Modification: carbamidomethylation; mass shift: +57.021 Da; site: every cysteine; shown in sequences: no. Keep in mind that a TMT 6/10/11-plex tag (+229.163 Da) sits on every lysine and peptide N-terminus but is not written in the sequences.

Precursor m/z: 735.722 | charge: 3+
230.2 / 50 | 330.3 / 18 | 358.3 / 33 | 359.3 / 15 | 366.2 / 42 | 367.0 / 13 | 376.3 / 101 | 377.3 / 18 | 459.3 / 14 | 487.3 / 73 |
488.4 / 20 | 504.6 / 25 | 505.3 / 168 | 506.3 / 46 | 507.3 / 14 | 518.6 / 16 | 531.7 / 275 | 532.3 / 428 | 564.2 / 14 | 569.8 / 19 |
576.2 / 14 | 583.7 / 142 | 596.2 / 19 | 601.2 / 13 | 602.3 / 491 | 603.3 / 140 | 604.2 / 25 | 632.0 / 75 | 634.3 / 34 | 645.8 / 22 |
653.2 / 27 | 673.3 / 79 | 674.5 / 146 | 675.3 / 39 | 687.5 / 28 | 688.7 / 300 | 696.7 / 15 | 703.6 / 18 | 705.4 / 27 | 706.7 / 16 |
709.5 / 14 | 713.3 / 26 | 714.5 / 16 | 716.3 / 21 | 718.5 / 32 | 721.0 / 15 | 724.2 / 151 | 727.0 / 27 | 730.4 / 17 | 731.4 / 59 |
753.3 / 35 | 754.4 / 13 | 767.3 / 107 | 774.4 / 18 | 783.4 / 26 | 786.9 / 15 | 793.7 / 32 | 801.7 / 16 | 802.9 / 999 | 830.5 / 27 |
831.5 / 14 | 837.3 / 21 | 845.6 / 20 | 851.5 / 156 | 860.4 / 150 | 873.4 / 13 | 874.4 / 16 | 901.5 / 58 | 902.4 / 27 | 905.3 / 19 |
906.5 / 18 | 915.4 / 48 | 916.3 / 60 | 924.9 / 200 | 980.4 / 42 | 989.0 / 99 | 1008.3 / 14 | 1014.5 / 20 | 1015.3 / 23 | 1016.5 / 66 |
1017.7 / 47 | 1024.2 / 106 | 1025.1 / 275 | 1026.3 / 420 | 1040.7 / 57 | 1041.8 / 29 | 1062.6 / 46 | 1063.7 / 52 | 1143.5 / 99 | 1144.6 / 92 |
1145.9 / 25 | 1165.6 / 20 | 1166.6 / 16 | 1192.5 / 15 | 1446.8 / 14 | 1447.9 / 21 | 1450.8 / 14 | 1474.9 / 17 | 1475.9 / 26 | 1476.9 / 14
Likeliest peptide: QEDAPMIEPLVPEEK plus a sodium ion in place of a proton (+21.982 Da), site not determined
Estimated probability: 90%
Runners-up: n/a
Measured neutral mass: 2204.144 Da
Fragment matches: y12++ at 802.9, b3 at 602.3, b10++ at 688.7, y14++ at 924.9, y2 at 505.3, y13++ at 860.4, b8++ at 583.7, b3 iso1 at 603.3, y11++ at 767.3, y1 at 376.3, b4 at 673.3, b9++ at 632.0, y4 at 731.4, b6 at 901.5, y7 at 1040.7, y2 iso1 at 506.3, y4++ at 366.2, b5-NH3 at 753.3, y3 at 634.3, y10++ at 718.5, y7 iso1 at 1041.8, b6 iso1 at 902.4, y5 at 830.5, y4-H2O at 713.3, b8 at 1165.6, b7 at 1014.5, y1 iso1 at 377.3, b8 iso1 at 1166.6, y5 iso1 at 831.5, b5-NH3 iso1 at 754.4

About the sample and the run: Origin (species): Homo sapiens. Recorded for this sample: material: cells (streptavidin-enriched proximity-labeled proteins); genotype: doxycycline-inducible AT1R-APEX overexpression; extract: biotin-streptavidin enrichment; method: TMT multiplexed labeling, Orbitrap. Proteins were digested with trypsin. These are CID spectra. The fragment scans are low resolution (about ±0.5 m/z).